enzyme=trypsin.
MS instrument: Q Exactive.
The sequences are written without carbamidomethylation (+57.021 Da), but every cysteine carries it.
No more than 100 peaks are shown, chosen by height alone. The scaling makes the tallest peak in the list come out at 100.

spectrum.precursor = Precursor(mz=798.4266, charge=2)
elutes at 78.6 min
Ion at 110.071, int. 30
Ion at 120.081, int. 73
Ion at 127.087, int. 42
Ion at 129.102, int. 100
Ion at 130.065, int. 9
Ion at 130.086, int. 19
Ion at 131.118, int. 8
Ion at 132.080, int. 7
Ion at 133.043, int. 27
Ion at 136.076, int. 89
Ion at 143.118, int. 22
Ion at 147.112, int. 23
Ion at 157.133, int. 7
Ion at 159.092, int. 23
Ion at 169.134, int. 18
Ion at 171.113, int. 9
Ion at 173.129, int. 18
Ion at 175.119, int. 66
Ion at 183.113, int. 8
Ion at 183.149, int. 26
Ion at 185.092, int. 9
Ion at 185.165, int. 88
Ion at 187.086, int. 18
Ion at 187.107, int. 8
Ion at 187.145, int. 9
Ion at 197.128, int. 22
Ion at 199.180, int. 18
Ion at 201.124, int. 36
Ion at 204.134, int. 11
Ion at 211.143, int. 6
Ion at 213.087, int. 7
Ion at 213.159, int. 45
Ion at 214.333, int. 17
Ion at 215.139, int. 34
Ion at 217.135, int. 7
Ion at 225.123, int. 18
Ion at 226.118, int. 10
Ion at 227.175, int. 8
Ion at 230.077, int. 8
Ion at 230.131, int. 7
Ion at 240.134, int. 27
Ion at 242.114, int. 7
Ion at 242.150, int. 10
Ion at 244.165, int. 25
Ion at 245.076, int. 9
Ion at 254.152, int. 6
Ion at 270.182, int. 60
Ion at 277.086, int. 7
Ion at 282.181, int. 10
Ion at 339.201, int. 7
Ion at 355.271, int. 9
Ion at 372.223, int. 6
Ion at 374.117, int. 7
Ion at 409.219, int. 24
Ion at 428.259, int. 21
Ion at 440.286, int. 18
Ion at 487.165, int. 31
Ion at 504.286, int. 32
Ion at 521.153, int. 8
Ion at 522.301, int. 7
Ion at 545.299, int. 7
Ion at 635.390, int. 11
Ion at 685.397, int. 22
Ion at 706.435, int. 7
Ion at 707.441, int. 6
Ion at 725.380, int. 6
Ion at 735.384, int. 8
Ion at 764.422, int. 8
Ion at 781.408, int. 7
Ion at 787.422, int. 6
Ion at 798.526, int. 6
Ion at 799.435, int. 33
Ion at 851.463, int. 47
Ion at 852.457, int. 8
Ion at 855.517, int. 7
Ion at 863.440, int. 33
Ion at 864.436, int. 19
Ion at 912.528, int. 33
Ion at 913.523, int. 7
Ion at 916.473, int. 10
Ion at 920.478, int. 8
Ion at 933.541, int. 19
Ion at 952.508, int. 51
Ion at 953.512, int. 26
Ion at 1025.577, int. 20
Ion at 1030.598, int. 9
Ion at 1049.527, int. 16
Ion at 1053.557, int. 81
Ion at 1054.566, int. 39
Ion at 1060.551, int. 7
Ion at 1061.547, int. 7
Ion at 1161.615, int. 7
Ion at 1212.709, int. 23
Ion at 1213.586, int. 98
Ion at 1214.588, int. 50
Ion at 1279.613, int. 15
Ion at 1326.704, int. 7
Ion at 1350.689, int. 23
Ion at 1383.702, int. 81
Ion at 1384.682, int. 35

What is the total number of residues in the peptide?
Number of residues: 14.

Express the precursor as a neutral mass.
A neutral mass of 1594.839 Da follows from (m/z − 1.00728) × 2.

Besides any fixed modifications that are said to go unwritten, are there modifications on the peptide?
Nope.

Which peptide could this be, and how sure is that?
LVGLCTTSELLSFR
Conf.: 99%

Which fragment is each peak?
120.081 imm. F; 133.043 imm. C(cam); 175.119 y1; 185.165 a2; 213.159 b2; 270.182 b3; 409.219 y3; 522.301 y4; 635.390 y5; 764.422 y6; 851.463 y7; 952.508 y8; 953.512 y8 iso1; 1053.557 y9; 1054.566 y9 iso1; 1213.586 y10; 1214.588 y10 iso1; 1383.702 y12

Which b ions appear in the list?
b2 and b3.

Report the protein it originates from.
Exonuclease domain-containing protein (DPMN_074593, A0A9D4BKT2), residues 218 to 231.

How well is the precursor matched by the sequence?
The calculated m/z equals 798.4267; accordingly, the error equals -0.1 ppm.

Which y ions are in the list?
y1, y3, y4, y5, y6, y7, y8, y9, y10 and y12.